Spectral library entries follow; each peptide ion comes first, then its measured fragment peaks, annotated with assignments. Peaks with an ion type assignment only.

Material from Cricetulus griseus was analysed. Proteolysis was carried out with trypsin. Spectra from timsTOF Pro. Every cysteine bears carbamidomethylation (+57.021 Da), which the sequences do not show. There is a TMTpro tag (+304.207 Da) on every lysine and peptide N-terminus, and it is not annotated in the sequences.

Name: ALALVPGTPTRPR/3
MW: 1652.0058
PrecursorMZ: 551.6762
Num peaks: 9
175.122 45 y1
489.333 100 b2
560.370 100 b3
609.335 44 y5-17
626.369 23 y5
673.446 39 b4
767.416 21 y7-17
864.462 46 y8-17
881.485 39 y8
Probability: 99%